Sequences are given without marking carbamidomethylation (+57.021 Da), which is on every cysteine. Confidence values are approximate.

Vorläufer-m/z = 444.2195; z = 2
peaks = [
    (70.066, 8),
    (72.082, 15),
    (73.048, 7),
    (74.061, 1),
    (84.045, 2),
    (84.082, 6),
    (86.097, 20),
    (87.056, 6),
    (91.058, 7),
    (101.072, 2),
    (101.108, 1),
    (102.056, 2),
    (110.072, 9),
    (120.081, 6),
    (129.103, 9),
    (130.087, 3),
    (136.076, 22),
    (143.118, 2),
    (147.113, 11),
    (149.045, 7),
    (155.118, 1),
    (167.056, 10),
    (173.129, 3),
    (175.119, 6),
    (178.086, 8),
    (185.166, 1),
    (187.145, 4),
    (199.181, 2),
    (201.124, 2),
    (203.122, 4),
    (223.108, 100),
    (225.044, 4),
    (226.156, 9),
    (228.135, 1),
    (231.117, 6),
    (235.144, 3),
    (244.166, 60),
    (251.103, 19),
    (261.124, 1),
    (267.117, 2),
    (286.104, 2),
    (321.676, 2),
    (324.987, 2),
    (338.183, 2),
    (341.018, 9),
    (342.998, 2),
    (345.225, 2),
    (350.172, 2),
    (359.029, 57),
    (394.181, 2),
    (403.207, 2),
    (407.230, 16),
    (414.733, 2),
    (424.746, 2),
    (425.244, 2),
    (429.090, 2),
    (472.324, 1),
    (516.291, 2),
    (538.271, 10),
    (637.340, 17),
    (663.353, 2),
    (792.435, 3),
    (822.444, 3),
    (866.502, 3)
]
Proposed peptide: SYVMYPK 0.98
Mods: none
Elemental formula: C42H62N8O11S
Monoisotopic mass: 886.4259 Da
Error: -1.6 ppm
Source protein: Pyruvate carboxylase (SMACR_05967, A0A8S8ZUM7)
Location: 978-984
Protein's organism: Sordaria macrospora
Peak labels: imm. P at 70.066, imm. V at 72.082, imm. K-NH3 at 84.082, imm. K at 101.108, y1-H2O+ at 129.103, y1-NH3+ at 130.087, imm. Y at 136.076, y1+ at 147.113, internal-VM-CO at 203.122, a2+ at 223.108, y2-H2O+ at 226.156, internal-VM at 231.117, y2+ at 244.166, b2+ at 251.103, y4-NH3++ at 261.124, b3+ at 350.172, internal-YVM at 394.181, y3+ at 407.230, y4+ at 538.271, y5+ at 637.340

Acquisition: Sample: Sordaria macrospora. Sample conditions: material: mycelium; medium: Sordaria Westergaard's medium with 50 nM biotin and 40 mg/L arginine; time: 4 days growth; treatment: biotin boost 10 µM, 30 min; extract: biotin affinity purification (Strep-Tactin). The protease here was trypsin. Spectra were acquired on Q Exactive HF. Peaks come from MaxQuant's processed lists, in which most multiply charged fragments are given as 1+.